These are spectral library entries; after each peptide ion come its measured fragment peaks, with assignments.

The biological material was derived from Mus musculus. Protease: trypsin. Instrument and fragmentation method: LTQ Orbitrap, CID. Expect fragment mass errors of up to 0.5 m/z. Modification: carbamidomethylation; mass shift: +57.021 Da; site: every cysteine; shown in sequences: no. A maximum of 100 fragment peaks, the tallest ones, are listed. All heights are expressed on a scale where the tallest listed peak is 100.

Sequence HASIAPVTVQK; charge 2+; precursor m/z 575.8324
182.03, 4
209.11, 10 = b_2
248.25, 3
270.25, 3
271.40, 3
275.00, 2
276.23, 2
296.30, 3 = b_3
324.27, 9
325.26, 10
326.40, 3
329.36, 3
330.21, 5
345.32, 26
347.35, 4
349.36, 3
357.39, 3
358.23, 8
373.33, 3
376.28, 16
381.39, 5
391.36, 5
394.24, 11
399.43, 4
409.31, 3 = b_4
429.40, 3
442.41, 5
444.24, 3
446.36, 6
452.27, 10 = a_5
460.35, 7
468.85, 3
470.38, 29
480.42, 6 = b_5
488.54, 3
495.36, 2
503.38, 13
504.31, 3
511.35, 6
513.18, 4
521.84, 4
523.13, 5
524.06, 3
525.13, 5
526.07, 9
527.21, 6
531.41, 8
539.28, 17
540.35, 12
541.16, 3
544.14, 3
545.14, 3
547.19, 3
548.71, 5
552.48, 2
553.57, 4
554.46, 3
555.92, 3
557.37, 100 = y_5-NH3
558.41, 39 = y_5-NH3 iso1
559.32, 11
560.39, 6
561.40, 10
562.46, 4
563.64, 17
564.62, 7
566.10, 17
566.96, 95 = parent-H2O++
567.85, 14
586.47, 4
590.44, 2
591.48, 3
605.06, 3
626.59, 4
657.47, 4
658.63, 3
671.46, 11 = y_6
672.63, 2 = y_6 iso1
708.62, 4
734.74, 4
742.55, 11 = y_7
743.62, 3 = y_7 iso1
747.60, 4
754.84, 5
764.03, 3
770.26, 3
777.53, 5 = b_8
855.67, 6 = y_8
856.73, 3 = y_8 iso1
874.53, 2
876.65, 5 = b_9
879.59, 3
934.56, 3
935.53, 2
942.62, 30 = y_9
943.66, 11 = y_9 iso1
944.61, 4
1004.72, 3 = b_10
1013.69, 6 = y_10
1014.60, 4 = y_10 iso1
Confidence: very high, 99%

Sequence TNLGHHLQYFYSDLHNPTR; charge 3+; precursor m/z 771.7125
373.28, 21 = y_3
451.47, 16 = b_8++
470.38, 16
486.43, 20
487.35, 64 = y_4
523.36, 18 = b_5
533.00, 37 = b_9++
551.99, 12 = y_9++
592.22, 15
593.14, 15
606.46, 57 = b_10++
614.45, 20
621.99, 15
624.39, 52 = y_5
625.48, 18
642.56, 16
643.63, 18
656.69, 14
658.83, 18
667.46, 15
674.01, 20
679.08, 12
680.26, 17
683.77, 39
688.38, 31
691.74, 17
694.29, 17
695.27, 13
696.37, 39
698.26, 15
699.68, 54
700.45, 30
701.73, 57
703.70, 17
707.18, 20 = y_11++
708.06, 21
714.61, 15
721.31, 23
722.37, 19
727.45, 17
730.67, 16
731.58, 21 = b_12++
732.34, 12
736.43, 37
737.63, 27
738.71, 20
739.62, 15
741.57, 24
742.53, 14
745.23, 21
746.41, 16
749.67, 20
750.53, 15
751.18, 19
753.52, 74
754.50, 29
755.34, 24
756.74, 21
757.81, 13
759.31, 15
760.01, 36
761.74, 15
762.57, 100
780.77, 18
789.63, 24
792.85, 22
818.64, 13
827.74, 29 = y_13++
840.66, 13
845.76, 34 = b_14++
850.30, 22
852.53, 18 = y_7
886.65, 13
896.23, 63 = y_14++
897.12, 16
906.83, 14
914.25, 72 = b_15++
919.68, 15
939.50, 52 = y_8
950.41, 22
962.28, 25
964.70, 20 = y_15++
965.50, 17
966.66, 16
971.27, 62 = b_16++
972.12, 28
975.92, 14
993.22, 35 = y_16++
994.13, 16
1020.08, 15
1030.07, 15
1048.87, 14
1049.84, 21 = y_17++
1050.68, 19
1054.91, 33
1055.95, 13
1069.86, 19
1102.63, 46 = y_9
1103.63, 14 = y_9 iso1
1249.69, 14 = y_10
Confidence: very high, 99%